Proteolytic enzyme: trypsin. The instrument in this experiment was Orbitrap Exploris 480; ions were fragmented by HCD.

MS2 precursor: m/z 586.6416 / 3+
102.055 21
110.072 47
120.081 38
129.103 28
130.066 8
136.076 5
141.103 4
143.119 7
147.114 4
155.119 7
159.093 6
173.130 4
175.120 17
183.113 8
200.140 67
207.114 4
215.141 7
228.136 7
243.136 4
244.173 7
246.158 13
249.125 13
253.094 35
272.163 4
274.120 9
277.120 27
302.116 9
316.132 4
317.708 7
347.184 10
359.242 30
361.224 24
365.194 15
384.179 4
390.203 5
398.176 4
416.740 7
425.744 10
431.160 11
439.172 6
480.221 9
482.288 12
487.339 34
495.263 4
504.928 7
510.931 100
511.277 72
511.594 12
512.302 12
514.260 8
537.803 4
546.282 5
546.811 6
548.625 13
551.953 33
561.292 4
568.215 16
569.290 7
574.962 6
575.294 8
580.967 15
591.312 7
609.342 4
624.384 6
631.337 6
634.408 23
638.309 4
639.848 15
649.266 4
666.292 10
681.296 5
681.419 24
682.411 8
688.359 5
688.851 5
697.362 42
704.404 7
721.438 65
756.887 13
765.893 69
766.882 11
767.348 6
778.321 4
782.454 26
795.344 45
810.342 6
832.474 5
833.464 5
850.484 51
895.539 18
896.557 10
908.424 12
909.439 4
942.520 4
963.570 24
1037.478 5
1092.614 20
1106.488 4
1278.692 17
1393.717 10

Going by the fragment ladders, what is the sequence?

The uncharged mass of the precursor at m/z 586.6416 (3+) is 1756.903 Da.

y fragments, read from the C-terminus, starting with one water and one proton (19.018):
y1 175.120: +156.102 = R
y2 246.158: +71.038 = A
y3 359.242: +113.084 = L/I
y4 487.339: +128.097 = K
y5 634.408: +147.069 = F
y6 721.438: +87.030 = S
y7 850.484: +129.046 = E
y8 963.570: +113.086 = L/I
y9 1092.614: +129.044 = E
y10 1278.692: +186.078 = W
y11 1393.717: +115.025 = D
Subtracting the last y ion from MH+: 364.19 = an open gap

b ladder, read from the N-terminal end, beginning with a proton (1.007):
b2 228.136: +227.129 = a mass that would fit A + R, or L/I + N, or Q + V
b3 365.194: +137.058 = H
b4 480.221: +115.027 = D
b6 795.344: +315.123 = a mass that would fit E + W
b7 908.424: +113.080 = L/I
b8 1037.478: +129.054 = E

Together the steps give <gap 227.129>HDWELESFKLAR, with each open stretch written as its mass. Leu and Ile weigh the same, so both are written L.

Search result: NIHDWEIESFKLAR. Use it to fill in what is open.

NI weighs 227.127, for the gap of 227.129.
The peptide's calculated mass is 1756.890 Da.

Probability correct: 99%
Fragment matches: [(102.06, "immonium E"), (110.07, "immonium H"), (120.08, "immonium F"), (159.09, "immonium W"), (175.12, "y1"), (200.14, "a2"), (215.14, "internal EI-28"), (228.14, "b2"), (243.14, "internal EI"), (244.17, "y4(2+)"), (246.16, "y2"), (253.09, "internal HD"), (274.12, "internal DW-28"), (302.12, "internal DW"), (316.13, "internal WE"), (317.71, "y5(2+)"), (347.18, "b3-18"), (359.24, "y3"), (361.22, "y6(2+)"), (365.19, "b3"), (398.18, "b6(2+)"), (416.74, "y7-18(2+)"), (425.74, "y7(2+)"), (431.16, "internal DWE"), (439.17, "internal HDW"), (480.22, "b4"), (482.29, "y8(2+)"), (487.34, "y4"), (510.93, "y12(3+)"), (537.80, "y9-18(2+)"), (546.81, "y9(2+)"), (548.63, "y13(3+)"), (568.22, "internal HDWE"), (580.97, "precursor-17(3+)"), (631.34, "y10-17(2+)"), (634.41, "y5"), (639.85, "y10(2+)"), (688.36, "y11-18(2+)"), (688.85, "y11-17(2+)"), (697.36, "y11(2+)"), (721.44, "y6"), (756.89, "b12(2+)"), (765.89, "y12(2+)"), (767.35, "a6"), (778.32, "b6-17"), (795.34, "b6"), (832.47, "y7-18"), (833.46, "y7-17"), (850.48, "y7"), (908.42, "b7"), (963.57, "y8"), (1037.48, "b8"), (1092.61, "y9"), (1106.49, "b9-18"), (1278.69, "y10"), (1393.72, "y11")]
Probable second peptide in the scan: FELTGLPPAAR/2 at m/z 586.33, with b2 277.12, b3 390.20, y6 624.38, y8 782.45, y9 895.54